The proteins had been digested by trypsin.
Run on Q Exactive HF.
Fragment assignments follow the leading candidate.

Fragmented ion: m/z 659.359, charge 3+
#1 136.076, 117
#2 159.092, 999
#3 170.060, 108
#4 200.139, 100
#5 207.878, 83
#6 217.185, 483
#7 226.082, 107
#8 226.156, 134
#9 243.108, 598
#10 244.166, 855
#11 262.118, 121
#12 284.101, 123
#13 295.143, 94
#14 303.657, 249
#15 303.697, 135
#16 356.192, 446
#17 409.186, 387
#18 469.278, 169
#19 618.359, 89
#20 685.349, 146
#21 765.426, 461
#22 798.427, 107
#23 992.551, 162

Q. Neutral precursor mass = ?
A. 1975.055 Da, obtained as 3 × (m/z − 1.00728).

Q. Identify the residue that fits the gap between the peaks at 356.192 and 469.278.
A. Between the peaks lies a gap of 113.086, matching leucine or isoleucine (L/I), for which the residue mass is 113.084.

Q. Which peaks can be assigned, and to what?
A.
244.166 → y2 +PK
618.359 → y5 +FNI
765.426 → y6 +F
992.551 → y8 +NI
243.108 → b2 +NQ
356.192 → b3 +L
469.278 → b4 +I
685.349 → b6 +SE
798.427 → b7 +I
226.156 → y2-H2O
226.082 → b2-NH3
262.118 → internal FN
295.143 → internal FF
409.186 → internal FFN
159.092 → immonium W

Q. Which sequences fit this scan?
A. NQLISEIWNIFFNIPK
How sure: 0.99

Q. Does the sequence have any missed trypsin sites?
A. Missed sites: 0.

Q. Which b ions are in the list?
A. b2, b3, b4, b6 and b7.